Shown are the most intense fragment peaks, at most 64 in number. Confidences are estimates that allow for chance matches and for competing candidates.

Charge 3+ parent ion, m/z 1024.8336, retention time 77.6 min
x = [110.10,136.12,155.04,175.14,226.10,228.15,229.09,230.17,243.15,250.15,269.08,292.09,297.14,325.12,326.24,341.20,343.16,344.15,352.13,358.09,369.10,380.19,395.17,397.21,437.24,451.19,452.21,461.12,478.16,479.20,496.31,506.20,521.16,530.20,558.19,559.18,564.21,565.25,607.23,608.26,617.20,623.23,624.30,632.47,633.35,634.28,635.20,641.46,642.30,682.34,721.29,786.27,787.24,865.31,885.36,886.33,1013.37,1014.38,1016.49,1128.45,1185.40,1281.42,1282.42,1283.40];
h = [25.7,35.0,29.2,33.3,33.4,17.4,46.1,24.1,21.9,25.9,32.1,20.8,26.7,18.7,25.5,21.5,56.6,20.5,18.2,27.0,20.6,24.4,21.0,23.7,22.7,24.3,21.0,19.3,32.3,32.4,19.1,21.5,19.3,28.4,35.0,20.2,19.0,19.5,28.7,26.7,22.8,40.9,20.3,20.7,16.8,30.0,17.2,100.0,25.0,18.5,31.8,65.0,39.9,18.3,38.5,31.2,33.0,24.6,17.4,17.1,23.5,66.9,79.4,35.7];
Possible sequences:
* IDNYQLYSLGHYPGAVPGNGAVYGEVYR	90%
Formula: C141H202N36O42
Error: +0.4 ppm
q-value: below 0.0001
Neutral mass: 3071.479 Da
Order not fixed by the main ion series: I1-D2, L6-V16, P17-G18, G20-A21, G24-E25, V26-Y27
Annotated peaks: 175.14: y1, 437.24: y3, 623.23: y5, 786.27: y6, 885.36: y7, 1013.37: y9, 564.21: y10(2+), 1281.42: y12, 641.46: y12(2+), 229.09: b2, 343.16: b3, 506.20: b4, 634.28: b5, 325.12: b3-H2O, 617.20: b5-NH3, 110.10: imm H, 136.12: imm Y, 624.30: y5 13C, 787.24: y6 13C, 1014.38: y9 13C

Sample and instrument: The sample originates from Salmonella phage SPN3US. Experimental condition: material: cells; medium: M9CA medium with glucose. Proteolysis was carried out with trypsin. Spectra from Orbitrap Fusion Lumos. Expect fragment mass errors of up to 0.5 m/z.